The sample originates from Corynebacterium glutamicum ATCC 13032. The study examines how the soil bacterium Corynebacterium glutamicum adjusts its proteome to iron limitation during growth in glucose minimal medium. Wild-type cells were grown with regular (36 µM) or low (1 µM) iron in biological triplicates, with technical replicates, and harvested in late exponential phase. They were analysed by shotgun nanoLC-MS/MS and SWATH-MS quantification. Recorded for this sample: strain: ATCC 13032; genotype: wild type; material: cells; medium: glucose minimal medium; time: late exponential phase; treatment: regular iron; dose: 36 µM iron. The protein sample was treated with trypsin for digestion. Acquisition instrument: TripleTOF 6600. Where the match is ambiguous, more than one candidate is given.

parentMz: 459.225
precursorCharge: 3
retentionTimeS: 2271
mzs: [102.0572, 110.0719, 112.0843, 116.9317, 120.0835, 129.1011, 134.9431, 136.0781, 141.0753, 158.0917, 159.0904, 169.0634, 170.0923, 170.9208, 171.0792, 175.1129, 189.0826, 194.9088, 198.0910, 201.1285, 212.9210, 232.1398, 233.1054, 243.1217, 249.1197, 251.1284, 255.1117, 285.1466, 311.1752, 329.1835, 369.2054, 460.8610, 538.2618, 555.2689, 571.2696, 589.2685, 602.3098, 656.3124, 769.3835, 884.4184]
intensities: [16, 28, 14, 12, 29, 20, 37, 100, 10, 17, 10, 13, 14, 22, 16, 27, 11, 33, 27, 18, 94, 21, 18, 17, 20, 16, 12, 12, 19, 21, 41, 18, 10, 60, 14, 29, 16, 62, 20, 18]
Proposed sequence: QSIYDLTGEHGR
P(correct): 0.99
Other contenders: n/a
Chemical formula: C58H90N18O21 | Explained intensity: 46% | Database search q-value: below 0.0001 | Organism: Corynebacterium glutamicum | Observed mass: 1374.653 Da
What each peak is: 232.1398 = y2 | 369.2054 = y3 | 555.2689 = y5 | 656.3124 = y6 | 769.3835 = y7 | 884.4184 = y8 | 329.1835 = b3 | 158.0917 = y1-NH3 | 198.0910 = b2-H2O | 311.1752 = b3-H2O | 589.2685 = b5-H2O | 110.0719 = immonium H | 136.0781 = immonium Y